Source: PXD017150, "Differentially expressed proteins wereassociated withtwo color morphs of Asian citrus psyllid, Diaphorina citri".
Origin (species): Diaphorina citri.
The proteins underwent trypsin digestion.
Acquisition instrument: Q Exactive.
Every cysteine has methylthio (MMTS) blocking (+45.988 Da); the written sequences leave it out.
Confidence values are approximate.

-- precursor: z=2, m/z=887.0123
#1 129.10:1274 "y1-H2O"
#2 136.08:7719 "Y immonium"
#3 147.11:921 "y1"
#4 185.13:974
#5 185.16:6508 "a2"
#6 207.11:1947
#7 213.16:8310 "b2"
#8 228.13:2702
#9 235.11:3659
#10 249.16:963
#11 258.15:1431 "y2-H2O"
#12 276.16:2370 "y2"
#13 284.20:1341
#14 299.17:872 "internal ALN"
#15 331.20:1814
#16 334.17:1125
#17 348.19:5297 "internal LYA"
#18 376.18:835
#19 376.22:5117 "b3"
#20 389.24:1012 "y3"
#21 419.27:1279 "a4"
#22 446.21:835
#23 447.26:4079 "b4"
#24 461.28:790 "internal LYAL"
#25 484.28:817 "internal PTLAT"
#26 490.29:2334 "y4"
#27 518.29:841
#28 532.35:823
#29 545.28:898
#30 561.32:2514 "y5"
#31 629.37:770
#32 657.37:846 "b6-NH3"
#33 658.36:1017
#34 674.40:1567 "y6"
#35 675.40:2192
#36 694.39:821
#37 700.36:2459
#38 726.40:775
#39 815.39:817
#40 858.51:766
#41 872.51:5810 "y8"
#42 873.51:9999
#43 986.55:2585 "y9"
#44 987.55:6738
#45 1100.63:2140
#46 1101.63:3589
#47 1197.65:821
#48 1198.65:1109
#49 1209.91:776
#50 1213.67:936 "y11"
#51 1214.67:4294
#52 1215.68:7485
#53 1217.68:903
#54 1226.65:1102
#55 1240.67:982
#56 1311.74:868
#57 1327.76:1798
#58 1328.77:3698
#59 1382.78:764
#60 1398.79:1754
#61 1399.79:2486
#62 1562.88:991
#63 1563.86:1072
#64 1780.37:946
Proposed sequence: VLYALNLNPTLATIEK
Probability: 99%
Could also be: none
Modified residues: none | Chemical formula: C82H137N19O24 | Precursor error: +0.9 ppm | Share of listed intensity explained: 44% | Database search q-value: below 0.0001 | Protein match: Myosin light chain alkali (LOC103508000, A0A1S3CZ62) | Organism: Diaphorina citri | Measured neutral mass: 1772.010 Da